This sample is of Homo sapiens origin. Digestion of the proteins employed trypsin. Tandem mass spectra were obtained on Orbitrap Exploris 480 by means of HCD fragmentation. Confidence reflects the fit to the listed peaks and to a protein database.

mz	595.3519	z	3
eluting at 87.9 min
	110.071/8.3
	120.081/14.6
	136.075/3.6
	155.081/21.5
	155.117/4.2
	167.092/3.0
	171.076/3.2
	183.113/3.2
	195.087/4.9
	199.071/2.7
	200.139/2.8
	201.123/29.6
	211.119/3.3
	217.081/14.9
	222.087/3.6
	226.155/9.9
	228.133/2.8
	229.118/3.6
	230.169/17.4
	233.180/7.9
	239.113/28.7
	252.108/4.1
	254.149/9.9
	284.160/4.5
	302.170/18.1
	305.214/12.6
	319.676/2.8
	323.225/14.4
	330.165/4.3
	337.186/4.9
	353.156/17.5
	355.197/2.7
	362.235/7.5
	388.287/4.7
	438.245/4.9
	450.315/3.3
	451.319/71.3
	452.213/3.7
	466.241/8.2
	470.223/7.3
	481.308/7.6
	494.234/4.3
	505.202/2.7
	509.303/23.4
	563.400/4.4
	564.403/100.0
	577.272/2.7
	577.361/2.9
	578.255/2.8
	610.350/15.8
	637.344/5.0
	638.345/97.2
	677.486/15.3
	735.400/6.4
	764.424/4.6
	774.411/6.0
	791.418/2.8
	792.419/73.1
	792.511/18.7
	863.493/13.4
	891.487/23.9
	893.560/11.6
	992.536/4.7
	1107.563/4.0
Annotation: 120.081: imm F, 155.081: internal PG, 183.113: internal VT-H2O, 199.071: internal TN(+0.98)-H2O, 201.123: internal VT, 217.081: internal TN(+0.98), 229.118: internal N(+0.98)I, 254.149: internal PGV, 305.214: tag ion, 330.165: internal TN(+0.98)I, 355.197: internal PGVT, 362.235: b1, 451.319: y1, 470.223: internal PGVTN(+0.98), 481.308: a2, 509.303: b2, 564.403: y2, 610.350: a3, 638.345: b3, 677.486: y3, 735.400: b4, 764.424: a5, 774.411: b5-H2O, 792.419: b5, 792.511: y4, 863.493: a6, 891.487: b6, 893.560: y5, 992.536: b7, 1107.563: b8
Best candidate: (+304.21)-GFEPGVTN(+0.98)ILK(+304.21)
Estimated probability: 0.99
Close rivals: none in contention
Modified residues: a TMTpro tag on the N-terminus, deamidation on N8 and a TMTpro tag on K11
Molecular formula: C70[13C]14H136N14[15N]4O23
Theoretical neutral mass: 1783.0377 Da
Explained intensity: 74%
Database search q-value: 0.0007
Protein match: Periostin (POSTN, Q15063)
Position in protein: 576-586
Observed mass: 1783.034 Da
Order not shown by the fragments: none